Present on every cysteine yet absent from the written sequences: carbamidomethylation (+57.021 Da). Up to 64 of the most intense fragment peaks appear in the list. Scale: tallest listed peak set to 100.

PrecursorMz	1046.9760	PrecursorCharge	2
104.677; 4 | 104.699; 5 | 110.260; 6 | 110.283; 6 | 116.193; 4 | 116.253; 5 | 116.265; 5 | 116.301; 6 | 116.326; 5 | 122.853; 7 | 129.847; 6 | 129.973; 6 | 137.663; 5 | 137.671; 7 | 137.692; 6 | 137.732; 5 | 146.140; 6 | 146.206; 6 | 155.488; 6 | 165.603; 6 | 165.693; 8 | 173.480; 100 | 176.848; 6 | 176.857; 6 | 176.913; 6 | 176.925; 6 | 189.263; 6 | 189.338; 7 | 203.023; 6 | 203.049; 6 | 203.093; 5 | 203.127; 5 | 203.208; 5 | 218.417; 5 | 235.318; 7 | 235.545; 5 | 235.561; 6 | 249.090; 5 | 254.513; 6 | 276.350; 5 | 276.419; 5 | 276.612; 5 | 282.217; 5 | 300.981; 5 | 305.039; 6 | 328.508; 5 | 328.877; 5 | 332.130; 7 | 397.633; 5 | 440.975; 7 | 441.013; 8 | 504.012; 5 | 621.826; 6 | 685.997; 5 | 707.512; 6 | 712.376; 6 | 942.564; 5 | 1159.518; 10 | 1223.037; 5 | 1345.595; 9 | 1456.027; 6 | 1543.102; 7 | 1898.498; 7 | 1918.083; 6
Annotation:
249.090 → b2
332.130 → b3-H2O
712.376 → y8
1159.518 → y12
1345.595 → y13
Suggested sequence: M[Oxidation]TTVEGLWTCADGVGASGHK
Chance of being right: 0.60
Alternatives: another sequence or form [0.40]

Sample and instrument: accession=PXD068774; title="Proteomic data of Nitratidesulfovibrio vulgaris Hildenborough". The biological material was derived from Nitratidesulfovibrio vulgaris str. Hildenborough. Proteins were proteolysed with trypsin. Acquired on Orbitrap Fusion with HCD.